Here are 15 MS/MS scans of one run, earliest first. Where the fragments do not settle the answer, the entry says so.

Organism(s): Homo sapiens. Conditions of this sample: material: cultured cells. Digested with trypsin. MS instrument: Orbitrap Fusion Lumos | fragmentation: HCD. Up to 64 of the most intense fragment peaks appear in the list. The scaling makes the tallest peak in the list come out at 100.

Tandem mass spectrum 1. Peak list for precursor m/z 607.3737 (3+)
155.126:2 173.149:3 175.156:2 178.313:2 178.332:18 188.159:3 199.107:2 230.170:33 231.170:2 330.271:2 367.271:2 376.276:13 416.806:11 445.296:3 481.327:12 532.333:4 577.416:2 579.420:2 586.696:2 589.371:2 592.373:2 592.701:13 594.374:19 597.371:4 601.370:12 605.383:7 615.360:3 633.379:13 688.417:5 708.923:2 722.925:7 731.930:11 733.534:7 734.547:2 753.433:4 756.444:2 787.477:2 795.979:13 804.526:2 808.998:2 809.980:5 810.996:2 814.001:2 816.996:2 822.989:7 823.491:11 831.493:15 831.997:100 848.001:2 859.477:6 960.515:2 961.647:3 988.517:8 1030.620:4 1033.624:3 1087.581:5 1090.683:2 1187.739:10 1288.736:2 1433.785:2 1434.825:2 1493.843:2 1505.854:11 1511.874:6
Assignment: K(+229.16)SSTPEEVK(+229.16)K(+229.16)
Probability: 60%
Other candidates: (+229.16)-KSSTPEEVK(+229.16)K(+229.16), 40%
Peak identities (best match):
155.126 2 none
173.149 3 none
175.156 2 none
178.313 2 none
178.332 18 none
188.159 3 none
199.107 2 none
230.170 33 cleaved tag
231.170 2 none
330.271 2 a1
367.271 2 y2++
376.276 13 y1
416.806 11 y3++
445.296 3 b2
481.327 12 y4++
532.333 4 b3
577.416 2 none
579.420 2 none
586.696 2 none
589.371 2 none
592.373 2 none
592.701 13 none
594.374 19 y6++
597.371 4 none
601.370 12 prec-H2O+++
605.383 7 a4
615.360 3 none
633.379 13 b4
688.417 5 y8++
708.923 2 none
722.925 7 b9++
731.930 11 y9++
733.534 7 y2
734.547 2 none
753.433 4 none
756.444 2 none
787.477 2 none
795.979 13 none
804.526 2 none
808.998 2 none
809.980 5 none
810.996 2 none
814.001 2 none
816.996 2 none
822.989 7 none
823.491 11 none
831.493 15 none
831.997 100 none
848.001 2 none
859.477 6 b6
960.515 2 a7
961.647 3 y4
988.517 8 b7
1030.620 4 none
1033.624 3 none
1087.581 5 b8
1090.683 2 y5
1187.739 10 y6
1288.736 2 none
1433.785 2 none
1434.825 2 none
1493.843 2 none
1505.854 11 none
1511.874 6 none

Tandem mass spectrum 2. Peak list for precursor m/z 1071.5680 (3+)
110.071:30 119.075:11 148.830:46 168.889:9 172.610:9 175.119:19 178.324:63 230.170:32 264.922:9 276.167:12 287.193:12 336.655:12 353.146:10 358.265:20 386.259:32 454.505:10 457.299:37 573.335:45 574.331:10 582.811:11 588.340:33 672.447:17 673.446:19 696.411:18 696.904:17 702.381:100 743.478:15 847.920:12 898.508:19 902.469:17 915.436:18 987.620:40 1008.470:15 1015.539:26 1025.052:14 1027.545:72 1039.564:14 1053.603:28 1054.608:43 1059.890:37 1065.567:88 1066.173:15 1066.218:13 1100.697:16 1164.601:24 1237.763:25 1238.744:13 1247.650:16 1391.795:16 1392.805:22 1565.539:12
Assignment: (+229.16)-GVAMNPVEHP(+15.99)FGGGNHQHIGK(+229.16)PSTIR selected as M+1
Probability: 85%
Other candidates: (+229.16)-GVAMNPVEHPFGGGNH(+15.99)QHIGK(+229.16)PSTIR selected as M+1, 10%
Peak identities (best match):
110.071 30 imm H
119.075 11 none
148.830 46 none
168.889 9 none
172.610 9 none
175.119 19 y1
178.324 63 none
230.170 32 cleaved tag
264.922 9 none
276.167 12 none
287.193 12 b1
336.655 12 none
353.146 10 none
358.265 20 a2
386.259 32 b2
454.505 10 none
457.299 37 b3
573.335 45 y5
574.331 10 none
582.811 11 b9++
588.340 33 b4
672.447 17 none
673.446 19 none
696.411 18 none
696.904 17 none
702.381 100 b5
743.478 15 none
847.920 12 none
898.508 19 b7
902.469 17 none
915.436 18 b16-NH3++
987.620 40 y7
1008.470 15 none
1015.539 26 y17-H2O++
1025.052 14 none
1027.545 72 b8
1039.564 14 none
1053.603 28 none
1054.608 43 none
1059.890 37 none
1065.567 88 prec-NH3+++
1066.173 15 none
1066.218 13 none
1100.697 16 y8
1164.601 24 b9
1237.763 25 y9
1238.744 13 none
1247.650 16 none
1391.795 16 none
1392.805 22 none
1565.539 12 none

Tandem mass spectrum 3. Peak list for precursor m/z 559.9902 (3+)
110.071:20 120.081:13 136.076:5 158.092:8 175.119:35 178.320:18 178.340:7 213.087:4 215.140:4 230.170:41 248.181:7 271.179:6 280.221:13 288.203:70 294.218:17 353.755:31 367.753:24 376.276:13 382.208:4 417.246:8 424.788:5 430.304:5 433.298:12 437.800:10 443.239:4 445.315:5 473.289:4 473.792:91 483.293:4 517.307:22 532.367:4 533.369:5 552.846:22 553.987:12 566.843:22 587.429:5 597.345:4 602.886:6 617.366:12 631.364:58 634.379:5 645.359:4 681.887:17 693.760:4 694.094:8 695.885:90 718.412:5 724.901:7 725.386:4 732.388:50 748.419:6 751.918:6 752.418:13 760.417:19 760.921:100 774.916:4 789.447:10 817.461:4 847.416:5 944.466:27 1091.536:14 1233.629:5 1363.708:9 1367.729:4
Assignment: (+229.16)-K(+229.16)FPDSVEELR
Probability: 99%
Precursor mass error: -0.9 ppm
Peak identities:
110.071 20 none
120.081 13 imm F
136.076 5 none
158.092 8 y1-NH3
175.119 35 y1
178.320 18 none
178.340 7 none
213.087 4 int. PD
215.140 4 none
230.170 41 cleaved tag
248.181 7 none
271.179 6 y2-NH3
280.221 13 none
288.203 70 y2
294.218 17 b1++
353.755 31 none
367.753 24 b2++
376.276 13 none
382.208 4 none
417.246 8 y3
424.788 5 none
430.304 5 none
433.298 12 none
437.800 10 none
443.239 4 none
445.315 5 none
473.289 4 none
473.792 91 b4++
483.293 4 none
517.307 22 b5++
532.367 4 none
533.369 5 none
552.846 22 none
553.987 12 prec-H2O+++
566.843 22 b6++
587.429 5 b1
597.345 4 none
602.886 6 none
617.366 12 none
631.364 58 b7++
634.379 5 none
645.359 4 y5
681.887 17 none
693.760 4 none
694.094 8 none
695.885 90 b8++
718.412 5 none
724.901 7 none
725.386 4 none
732.388 50 y6
748.419 6 none
751.918 6 none
752.418 13 none
760.417 19 none
760.921 100 none
774.916 4 none
789.447 10 none
817.461 4 none
847.416 5 y7
944.466 27 y8
1091.536 14 y9
1233.629 5 none
1363.708 9 none
1367.729 4 none

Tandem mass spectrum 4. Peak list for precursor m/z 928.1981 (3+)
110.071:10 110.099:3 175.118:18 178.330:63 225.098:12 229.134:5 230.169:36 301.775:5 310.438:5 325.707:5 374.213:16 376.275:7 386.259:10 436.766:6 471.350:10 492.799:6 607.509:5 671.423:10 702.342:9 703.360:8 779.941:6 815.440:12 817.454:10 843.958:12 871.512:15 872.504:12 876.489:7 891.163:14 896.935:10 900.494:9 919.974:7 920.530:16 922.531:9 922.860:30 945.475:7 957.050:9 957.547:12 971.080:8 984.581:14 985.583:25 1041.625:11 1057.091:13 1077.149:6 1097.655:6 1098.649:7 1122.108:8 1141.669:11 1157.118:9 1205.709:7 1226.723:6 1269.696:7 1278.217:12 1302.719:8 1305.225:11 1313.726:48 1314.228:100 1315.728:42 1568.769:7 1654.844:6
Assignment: LK(+229.16)AEAELLQQQK(+229.16)ELAQEQAR
Probability: 90%
Precursor mass error: -1.1 ppm
Peak identities:
110.071 10 none
110.099 3 none
175.118 18 y1
178.330 63 none
225.098 12 none
229.134 5 none
230.169 36 cleaved tag
301.775 5 none
310.438 5 none
325.707 5 none
374.213 16 y3
376.275 7 none
386.259 10 none
436.766 6 none
471.350 10 b2
492.799 6 b7++
607.509 5 none
671.423 10 b4
702.342 9 y6
703.360 8 none
779.941 6 none
815.440 12 y7
817.454 10 none
843.958 12 none
871.512 15 b6
872.504 12 none
876.489 7 none
891.163 14 none
896.935 10 none
900.494 9 none
919.974 7 none
920.530 16 none
922.531 9 prec-NH3+++
922.860 30 none
945.475 7 none
957.050 9 none
957.547 12 none
971.080 8 none
984.581 14 b7
985.583 25 none
1041.625 11 none
1057.091 13 none
1077.149 6 none
1097.655 6 none
1098.649 7 none
1122.108 8 none
1141.669 11 none
1157.118 9 none
1205.709 7 none
1226.723 6 none
1269.696 7 none
1278.217 12 none
1302.719 8 none
1305.225 11 none
1313.726 48 none
1314.228 100 none
1315.728 42 none
1568.769 7 none
1654.844 6 none

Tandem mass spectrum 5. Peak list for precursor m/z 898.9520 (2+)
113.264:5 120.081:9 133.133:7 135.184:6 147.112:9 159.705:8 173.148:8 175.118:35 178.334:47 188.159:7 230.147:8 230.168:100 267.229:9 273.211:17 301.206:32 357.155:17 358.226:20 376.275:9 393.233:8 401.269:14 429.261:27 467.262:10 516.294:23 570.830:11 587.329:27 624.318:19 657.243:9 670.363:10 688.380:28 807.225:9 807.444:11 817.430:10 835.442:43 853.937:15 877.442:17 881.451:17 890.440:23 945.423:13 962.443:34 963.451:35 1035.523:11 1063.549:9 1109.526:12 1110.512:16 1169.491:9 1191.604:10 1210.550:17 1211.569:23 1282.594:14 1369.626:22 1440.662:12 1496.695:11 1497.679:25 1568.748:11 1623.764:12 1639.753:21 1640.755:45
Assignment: (+229.16)-AGASATFPMQC(+57.02)SALR
Probability: 99%
Precursor mass error: -1.0 ppm
Peak identities:
113.264 5 none
120.081 9 imm F
133.133 7 none
135.184 6 none
147.112 9 none
159.705 8 none
173.148 8 none
175.118 35 y1
178.334 47 none
188.159 7 none
230.147 8 none
230.168 100 cleaved tag
267.229 9 none
273.211 17 a1
301.206 32 b1
357.155 17 int. PMQ
358.226 20 b2
376.275 9 none
393.233 8 none
401.269 14 a3
429.261 27 b3
467.262 10 none
516.294 23 b4
570.830 11 none
587.329 27 b5
624.318 19 none
657.243 9 none
670.363 10 b6-H2O
688.380 28 b6
807.225 9 none
807.444 11 a7
817.430 10 b7-H2O
835.442 43 b7
853.937 15 none
877.442 17 none
881.451 17 none
890.440 23 prec-NH3++
945.423 13 y8-NH3
962.443 34 y8
963.451 35 y8 M+1
1035.523 11 none
1063.549 9 b9
1109.526 12 y9
1110.512 16 none
1169.491 9 none
1191.604 10 b10
1210.550 17 y10
1211.569 23 none
1282.594 14 none
1369.626 22 none
1440.662 12 none
1496.695 11 y14
1497.679 25 none
1568.748 11 none
1623.764 12 none
1639.753 21 none
1640.755 45 none

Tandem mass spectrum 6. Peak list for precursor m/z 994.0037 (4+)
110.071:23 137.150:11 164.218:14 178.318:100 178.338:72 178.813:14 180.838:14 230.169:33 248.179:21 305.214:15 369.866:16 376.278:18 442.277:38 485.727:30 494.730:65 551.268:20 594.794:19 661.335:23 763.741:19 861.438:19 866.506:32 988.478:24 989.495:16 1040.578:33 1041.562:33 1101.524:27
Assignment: (+229.16)-SSGHSSSELSPDAVEK(+229.16)AGMSSNQSISSPVLDAVPR selected as M+1
Probability: 40%
Other candidates: (+229.16)-SSGHSSSELSPDAVEK(+229.16)AGMSSN(+0.98)QSISSPVLDAVPR, 15%
Peak identities (best match):
110.071 23 imm H
137.150 11 none
164.218 14 none
178.318 100 none
178.338 72 none
178.813 14 none
180.838 14 none
230.169 33 cleaved tag
248.179 21 none
305.214 15 none
369.866 16 none
376.278 18 none
442.277 38 y4
485.727 30 b8-H2O++
494.730 65 b8++
551.268 20 b9++
594.794 19 b10++
661.335 23 none
763.741 19 none
861.438 19 none
866.506 32 y8
988.478 24 none
989.495 16 prec-NH3++++
1040.578 33 y10
1041.562 33 none
1101.524 27 b9

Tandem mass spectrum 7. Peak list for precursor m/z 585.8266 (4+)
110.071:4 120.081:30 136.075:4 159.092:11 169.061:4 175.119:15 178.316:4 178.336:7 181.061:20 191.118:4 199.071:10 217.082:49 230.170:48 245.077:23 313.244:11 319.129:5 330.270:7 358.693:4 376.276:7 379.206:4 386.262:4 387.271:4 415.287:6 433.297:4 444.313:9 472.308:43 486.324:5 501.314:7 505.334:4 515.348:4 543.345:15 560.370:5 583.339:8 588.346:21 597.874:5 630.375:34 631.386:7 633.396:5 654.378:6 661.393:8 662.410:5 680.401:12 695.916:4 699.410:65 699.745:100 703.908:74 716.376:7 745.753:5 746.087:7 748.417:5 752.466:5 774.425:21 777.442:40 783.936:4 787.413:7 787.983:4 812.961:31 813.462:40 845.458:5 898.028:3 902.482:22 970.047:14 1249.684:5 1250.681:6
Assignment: DEGGK(+229.16)AFFK(+229.16)GAWSNVLR
Probability: 99%
Precursor mass error: -0.8 ppm
Peak identities:
110.071 4 none
120.081 30 imm F
136.075 4 none
159.092 11 imm W
169.061 4 none
175.119 15 y1
178.316 4 none
178.336 7 none
181.061 20 none
191.118 4 none
199.071 10 none
217.082 49 a2
230.170 48 cleaved tag
245.077 23 b2
313.244 11 none
319.129 5 none
330.270 7 none
358.693 4 b5++
376.276 7 none
379.206 4 y6-NH3++
386.262 4 none
387.271 4 y3
415.287 6 int. GK(+229.16)
433.297 4 none
444.313 9 none
472.308 43 int. GGK(+229.16)
486.324 5 int. GK(+229.16)A
501.314 7 y4
505.334 4 int. FK(+229.16)
515.348 4 none
543.345 15 int. GGK(+229.16)A
560.370 5 none
583.339 8 none
588.346 21 y5
597.874 5 none
630.375 34 y9++
631.386 7 none
633.396 5 int. GK(+229.16)AF
654.378 6 none
661.393 8 y13+++
662.410 5 none
680.401 12 y14+++
695.916 4 none
699.410 65 y15+++
699.745 100 y15+++ M+1
703.908 74 y10++
716.376 7 b5
745.753 5 none
746.087 7 none
748.417 5 b10++
752.466 5 none
774.425 21 y6
777.442 40 y11++
783.936 4 b11++
787.413 7 b6
787.983 4 none
812.961 31 y12++
813.462 40 y12++ M+1
845.458 5 y7
898.028 3 none
902.482 22 y8
970.047 14 none
1249.684 5 none
1250.681 6 none

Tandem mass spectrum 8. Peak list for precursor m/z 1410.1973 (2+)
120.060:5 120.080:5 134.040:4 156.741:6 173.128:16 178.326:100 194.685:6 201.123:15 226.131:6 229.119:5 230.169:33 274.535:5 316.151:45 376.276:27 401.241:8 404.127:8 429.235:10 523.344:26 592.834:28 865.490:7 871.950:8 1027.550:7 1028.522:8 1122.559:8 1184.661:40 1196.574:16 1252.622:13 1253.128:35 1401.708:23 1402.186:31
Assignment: SLDLFNC(+57.02)EVTNLNDYRENVFK(+229.16)
Probability: 90%
Precursor mass error: +0.1 ppm
Peak identities:
120.060 5 none
120.080 5 imm F
134.040 4 none
156.741 6 none
173.128 16 a2
178.326 100 none
194.685 6 none
201.123 15 b2
226.131 6 none
229.119 5 int. LD
230.169 33 cleaved tag
274.535 5 none
316.151 45 b3
376.276 27 y1
401.241 8 a4
404.127 8 none
429.235 10 b4
523.344 26 y2
592.834 28 none
865.490 7 y5
871.950 8 none
1027.550 7 none
1028.522 8 none
1122.559 8 y16++
1184.661 40 y7
1196.574 16 none
1252.622 13 y18++
1253.128 35 y18++ M+1
1401.708 23 none
1402.186 31 none

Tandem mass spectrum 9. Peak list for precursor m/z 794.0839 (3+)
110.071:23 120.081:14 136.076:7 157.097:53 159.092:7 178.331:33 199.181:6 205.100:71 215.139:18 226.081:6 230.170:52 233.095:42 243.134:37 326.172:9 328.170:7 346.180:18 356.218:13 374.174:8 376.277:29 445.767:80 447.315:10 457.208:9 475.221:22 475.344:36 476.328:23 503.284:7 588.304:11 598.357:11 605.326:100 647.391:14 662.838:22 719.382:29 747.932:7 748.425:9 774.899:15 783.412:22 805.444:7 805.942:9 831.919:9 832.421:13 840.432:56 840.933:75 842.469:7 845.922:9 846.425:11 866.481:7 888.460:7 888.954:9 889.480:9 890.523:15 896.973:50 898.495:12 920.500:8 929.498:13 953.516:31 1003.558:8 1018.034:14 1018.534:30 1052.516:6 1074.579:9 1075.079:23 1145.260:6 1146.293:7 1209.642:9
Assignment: TMLELLNQLDGFDSRGDVK(+229.16)
Probability: 99%
Precursor mass error: -0.3 ppm
Peak identities:
110.071 23 none
120.081 14 imm F
136.076 7 none
157.097 53 none
159.092 7 none
178.331 33 none
199.181 6 none
205.100 71 a2
215.139 18 int. LE-CO
226.081 6 none
230.170 52 cleaved tag
233.095 42 b2
243.134 37 int. LE
326.172 9 none
328.170 7 b3-H2O
346.180 18 b3
356.218 13 int. LEL
374.174 8 int. MLE
376.277 29 y1
445.767 80 y6++
447.315 10 none
457.208 9 b4-H2O
475.221 22 b4
475.344 36 y2
476.328 23 none
503.284 7 y7++
588.304 11 b5
598.357 11 none
605.326 100 y9++
647.391 14 y4
662.838 22 y10++
719.382 29 y11++
747.932 7 none
748.425 9 none
774.899 15 y12-NH3++
783.412 22 y12++
805.444 7 none
805.942 9 none
831.919 9 y13-NH3++
832.421 13 y13-NH3++ M+1
840.432 56 y13++
840.933 75 y13++ M+1
842.469 7 none
845.922 9 none
846.425 11 none
866.481 7 none
888.460 7 y14-NH3++
888.954 9 y14-NH3++ M+1
889.480 9 none
890.523 15 y6
896.973 50 y14++
898.495 12 none
920.500 8 none
929.498 13 none
953.516 31 y15++
1003.558 8 none
1018.034 14 y16++
1018.534 30 y16++ M+1
1052.516 6 none
1074.579 9 y17++
1075.079 23 y17++ M+1
1145.260 6 none
1146.293 7 none
1209.642 9 y9

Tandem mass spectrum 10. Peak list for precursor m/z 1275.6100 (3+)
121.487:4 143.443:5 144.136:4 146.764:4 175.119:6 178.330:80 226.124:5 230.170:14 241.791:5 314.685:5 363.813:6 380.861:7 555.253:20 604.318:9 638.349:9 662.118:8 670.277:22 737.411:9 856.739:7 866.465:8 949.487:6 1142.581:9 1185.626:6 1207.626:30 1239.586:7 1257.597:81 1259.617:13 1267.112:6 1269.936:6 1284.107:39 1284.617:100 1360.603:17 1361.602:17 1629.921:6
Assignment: (+229.16)-GFGFVEFEDPRDADDAVYELDGK(+229.16)ELC(+57.02)SER selected as M+1
Probability: 90%
Peak identities:
121.487 4 none
143.443 5 none
144.136 4 none
146.764 4 none
175.119 6 y1
178.330 80 none
226.124 5 none
230.170 14 cleaved tag
241.791 5 none
314.685 5 none
363.813 6 none
380.861 7 none
555.253 20 int. PRDAD
604.318 9 y8++
638.349 9 b4
662.118 8 none
670.277 22 int. PRDADD
737.411 9 b5
856.739 7 none
866.465 8 b6
949.487 6 y14++
1142.581 9 b8
1185.626 6 none
1207.626 30 y8
1239.586 7 b9-H2O
1257.597 81 b9
1259.617 13 none
1267.112 6 none
1269.936 6 none
1284.107 39 y20++
1284.617 100 y20++ M+1
1360.603 17 none
1361.602 17 none
1629.921 6 none

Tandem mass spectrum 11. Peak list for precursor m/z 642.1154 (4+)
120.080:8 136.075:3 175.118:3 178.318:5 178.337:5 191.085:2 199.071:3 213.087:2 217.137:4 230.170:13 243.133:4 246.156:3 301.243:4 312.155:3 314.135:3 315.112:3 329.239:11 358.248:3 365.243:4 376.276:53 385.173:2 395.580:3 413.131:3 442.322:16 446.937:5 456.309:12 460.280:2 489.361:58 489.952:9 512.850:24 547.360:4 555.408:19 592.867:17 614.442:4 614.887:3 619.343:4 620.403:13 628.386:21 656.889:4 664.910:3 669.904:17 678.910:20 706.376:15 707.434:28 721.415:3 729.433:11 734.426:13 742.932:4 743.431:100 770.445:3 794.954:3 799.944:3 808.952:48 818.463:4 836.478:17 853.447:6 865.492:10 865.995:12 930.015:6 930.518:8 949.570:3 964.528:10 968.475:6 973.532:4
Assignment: (+229.16)-AGK(+229.16)PVIC(+57.02)ATQ(+0.98)MLESMIK(+229.16)
Probability: 98%
Precursor mass error: -0.9 ppm
Peak identities:
120.080 8 none
136.075 3 none
175.118 3 none
178.318 5 none
178.337 5 none
191.085 2 none
199.071 3 none
213.087 2 none
217.137 4 none
230.170 13 cleaved tag
243.133 4 int. LE
246.156 3 none
301.243 4 none
312.155 3 none
314.135 3 none
315.112 3 none
329.239 11 none
358.248 3 b3++
365.243 4 none
376.276 53 y1
385.173 2 none
395.580 3 none
413.131 3 none
442.322 16 none
446.937 5 none
456.309 12 b5++
460.280 2 none
489.361 58 y2
489.952 9 none
512.850 24 b6++
547.360 4 none
555.408 19 none
592.867 17 b7++
614.442 4 none
614.887 3 none
619.343 4 none
620.403 13 y3
628.386 21 b8++
656.889 4 none
664.910 3 none
669.904 17 b9-H2O++
678.910 20 b9++
706.376 15 none
707.434 28 y4
721.415 3 none
729.433 11 none
734.426 13 b10-H2O++
742.932 4 none
743.431 100 b10++
770.445 3 none
794.954 3 none
799.944 3 b11-H2O++
808.952 48 b11++
818.463 4 y5-H2O
836.478 17 y5
853.447 6 none
865.492 10 b12++
865.995 12 b12++ M+1
930.015 6 b13++
930.518 8 b13++ M+1
949.570 3 y6
964.528 10 b14-H2O++
968.475 6 none
973.532 4 b14++

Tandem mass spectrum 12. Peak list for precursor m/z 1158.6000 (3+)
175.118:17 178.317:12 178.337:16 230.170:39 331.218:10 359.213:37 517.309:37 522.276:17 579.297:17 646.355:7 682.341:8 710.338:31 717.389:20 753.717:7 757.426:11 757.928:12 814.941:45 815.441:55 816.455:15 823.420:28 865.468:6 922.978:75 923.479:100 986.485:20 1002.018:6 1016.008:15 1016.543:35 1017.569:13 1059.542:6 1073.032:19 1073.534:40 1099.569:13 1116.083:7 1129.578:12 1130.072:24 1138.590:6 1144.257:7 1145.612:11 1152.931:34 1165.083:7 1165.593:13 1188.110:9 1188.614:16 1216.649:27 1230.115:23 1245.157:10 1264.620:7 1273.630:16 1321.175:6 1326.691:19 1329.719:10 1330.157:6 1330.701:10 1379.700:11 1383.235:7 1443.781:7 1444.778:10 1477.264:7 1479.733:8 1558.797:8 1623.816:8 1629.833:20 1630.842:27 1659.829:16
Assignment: (+229.16)-EYGMIYLGK(+229.16)DTN(+0.98)GENIAESLVAEGLATR
Probability: 98%
Precursor mass error: -0.6 ppm
Peak identities:
175.118 17 y1
178.317 12 none
178.337 16 none
230.170 39 cleaved tag
331.218 10 a1
359.213 37 b1
517.309 37 y5
522.276 17 b2
579.297 17 b3
646.355 7 y6
682.341 8 a4
710.338 31 b4
717.389 20 y7
753.717 7 none
757.426 11 b9++
757.928 12 b9++ M+1
814.941 45 b10++
815.441 55 b10++ M+1
816.455 15 y8
823.420 28 b5
865.468 6 b11++
922.978 75 b12++
923.479 100 b12++ M+1
986.485 20 b6
1002.018 6 none
1016.008 15 b14++
1016.543 35 none
1017.569 13 none
1059.542 6 none
1073.032 19 b15++
1073.534 40 b15++ M+1
1099.569 13 b7
1116.083 7 none
1129.578 12 b16++
1130.072 24 b16++ M+1
1138.590 6 b8-H2O
1144.257 7 none
1145.612 11 y11
1152.931 34 prec-NH3+++
1165.083 7 b17++
1165.593 13 b17++ M+1
1188.110 9 y21++
1188.614 16 y21++ M+1
1216.649 27 y12
1230.115 23 none
1245.157 10 none
1264.620 7 b19-NH3++
1273.630 16 none
1321.175 6 none
1326.691 19 none
1329.719 10 none
1330.157 6 none
1330.701 10 none
1379.700 11 none
1383.235 7 none
1443.781 7 y14
1444.778 10 y14 M+1
1477.264 7 none
1479.733 8 none
1558.797 8 none
1623.816 8 none
1629.833 20 y16
1630.842 27 y16 M+1
1659.829 16 none

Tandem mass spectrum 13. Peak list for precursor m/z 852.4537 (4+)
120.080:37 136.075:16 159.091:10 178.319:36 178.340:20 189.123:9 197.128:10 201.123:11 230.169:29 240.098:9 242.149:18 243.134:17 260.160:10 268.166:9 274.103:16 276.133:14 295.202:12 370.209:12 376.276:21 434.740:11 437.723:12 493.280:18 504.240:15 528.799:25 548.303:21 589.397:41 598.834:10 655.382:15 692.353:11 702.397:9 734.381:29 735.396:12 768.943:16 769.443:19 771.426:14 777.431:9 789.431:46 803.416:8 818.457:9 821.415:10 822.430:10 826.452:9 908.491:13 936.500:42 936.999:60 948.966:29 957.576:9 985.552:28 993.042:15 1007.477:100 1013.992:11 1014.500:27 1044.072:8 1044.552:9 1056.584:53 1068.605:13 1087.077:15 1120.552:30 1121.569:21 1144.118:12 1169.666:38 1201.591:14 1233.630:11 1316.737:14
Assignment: (+229.16)-GNFWSADILSTIGYDNIIQHLNN(+0.98)GRK(+229.16) selected as M+1
Probability: 75%
Peak identities:
120.080 37 imm F
136.075 16 imm Y
159.091 10 imm W
178.319 36 none
178.340 20 none
189.123 9 none
197.128 10 none
201.123 11 none
230.169 29 cleaved tag
240.098 9 none
242.149 18 none
243.134 17 none
260.160 10 none
268.166 9 none
274.103 16 int. SAD
276.133 14 none
295.202 12 y3++
370.209 12 none
376.276 21 y1
434.740 11 none
437.723 12 none
493.280 18 none
504.240 15 none
528.799 25 none
548.303 21 b3
589.397 41 y3
598.834 10 y8++
655.382 15 y9++
692.353 11 none
702.397 9 none
734.381 29 b4
735.396 12 none
768.943 16 y11++
769.443 19 y11++ M+1
771.426 14 none
777.431 9 none
789.431 46 none
803.416 8 none
818.457 9 y5
821.415 10 b5
822.430 10 none
826.452 9 y12++
908.491 13 none
936.500 42 y14++
936.999 60 y14++ M+1
948.966 29 none
957.576 9 none
985.552 28 none
993.042 15 y15++
1007.477 100 b7
1013.992 11 none
1014.500 27 none
1044.072 8 none
1044.552 9 none
1056.584 53 none
1068.605 13 y7
1087.077 15 y17++
1120.552 30 b8
1121.569 21 none
1144.118 12 none
1169.666 38 none
1201.591 14 none
1233.630 11 b9
1316.737 14 none

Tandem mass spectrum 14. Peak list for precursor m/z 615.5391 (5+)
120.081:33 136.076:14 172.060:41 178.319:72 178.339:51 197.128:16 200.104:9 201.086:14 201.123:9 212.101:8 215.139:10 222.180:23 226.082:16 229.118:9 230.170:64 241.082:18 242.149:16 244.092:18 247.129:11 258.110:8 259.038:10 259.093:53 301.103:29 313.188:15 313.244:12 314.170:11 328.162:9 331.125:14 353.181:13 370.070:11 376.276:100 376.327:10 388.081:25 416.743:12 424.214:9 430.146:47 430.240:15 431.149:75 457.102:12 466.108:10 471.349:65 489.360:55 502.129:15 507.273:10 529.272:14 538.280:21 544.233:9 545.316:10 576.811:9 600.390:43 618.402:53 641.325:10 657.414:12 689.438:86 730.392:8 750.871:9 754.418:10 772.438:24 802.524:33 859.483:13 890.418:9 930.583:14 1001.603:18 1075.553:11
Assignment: K(+229.16)LEGDSTDLSDQIAELQAQIAELK(+229.16)
Probability: 98%
Precursor mass error: -0.2 ppm
Peak identities:
120.081 33 none
136.076 14 none
172.060 41 none
178.319 72 none
178.339 51 none
197.128 16 none
200.104 9 none
201.086 14 none
201.123 9 none
212.101 8 none
215.139 10 none
222.180 23 none
226.082 16 none
229.118 9 none
230.170 64 cleaved tag
241.082 18 none
242.149 16 none
244.092 18 none
247.129 11 none
258.110 8 none
259.038 10 none
259.093 53 none
301.103 29 none
313.188 15 int. QIA
313.244 12 none
314.170 11 int. IAE
328.162 9 int. QAQ
331.125 14 int. SDQ
353.181 13 none
370.070 11 none
376.276 100 y1
376.327 10 none
388.081 25 none
416.743 12 none
424.214 9 none
430.146 47 none
430.240 15 b6++
431.149 75 none
457.102 12 none
466.108 10 none
471.349 65 b2
489.360 55 y2
502.129 15 none
507.273 10 none
529.272 14 b8-H2O++
538.280 21 b8++
544.233 9 none
545.316 10 none
576.811 9 none
600.390 43 b3
618.402 53 y3
641.325 10 none
657.414 12 b4
689.438 86 y4
730.392 8 none
750.871 9 b12-H2O++
754.418 10 none
772.438 24 b5
802.524 33 y5
859.483 13 none
890.418 9 none
930.583 14 y6
1001.603 18 none
1075.553 11 b8

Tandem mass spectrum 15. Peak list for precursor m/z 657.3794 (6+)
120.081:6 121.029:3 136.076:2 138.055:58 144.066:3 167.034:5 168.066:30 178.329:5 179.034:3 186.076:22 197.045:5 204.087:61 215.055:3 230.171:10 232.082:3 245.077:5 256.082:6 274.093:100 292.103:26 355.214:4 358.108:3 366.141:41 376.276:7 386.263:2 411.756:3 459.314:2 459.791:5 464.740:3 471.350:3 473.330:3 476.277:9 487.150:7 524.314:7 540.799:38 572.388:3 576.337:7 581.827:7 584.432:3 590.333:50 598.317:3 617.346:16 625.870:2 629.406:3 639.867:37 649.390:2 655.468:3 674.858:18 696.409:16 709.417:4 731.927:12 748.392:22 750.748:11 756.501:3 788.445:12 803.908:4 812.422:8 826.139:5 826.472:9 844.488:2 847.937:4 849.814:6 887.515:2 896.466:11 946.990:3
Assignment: (+229.16)-ALTGHLEEVVLALLK(+229.16)TPAQFDADELRAAMK(+229.16) selected as M+1
Probability: 99%
Peak identities:
120.081 6 imm F
121.029 3 none
136.076 2 none
138.055 58 none
144.066 3 none
167.034 5 none
168.066 30 none
178.329 5 none
179.034 3 none
186.076 22 none
197.045 5 none
204.087 61 none
215.055 3 none
230.171 10 cleaved tag
232.082 3 none
245.077 5 int. DE
256.082 6 none
274.093 100 none
292.103 26 none
355.214 4 b5++
358.108 3 none
366.141 41 none
376.276 7 y1
386.263 2 none
411.756 3 b6++
459.314 2 int. K(+229.16)T
459.791 5 y6++
464.740 3 none
471.350 3 int. LK(+229.16)
473.330 3 none
476.277 9 b7++
487.150 7 none
524.314 7 y7++
540.799 38 b8++
572.388 3 none
576.337 7 none
581.827 7 y8++
584.432 3 int. LLK(+229.16)
590.333 50 b9++
598.317 3 none
617.346 16 y9++
625.870 2 none
629.406 3 none
639.867 37 b10++
649.390 2 y4
655.468 3 int. ALLK(+229.16)
674.858 18 y10++
696.409 16 b11++
709.417 4 b5
731.927 12 b12++
748.392 22 y11++
750.748 11 y16+++
756.501 3 none
788.445 12 y17+++
803.908 4 y12-NH3++
812.422 8 y12++
826.139 5 y18+++
826.472 9 y18+++ M+1
844.488 2 none
847.937 4 y13++
849.814 6 y19+++
887.515 2 y20+++
896.466 11 y14++
946.990 3 y15++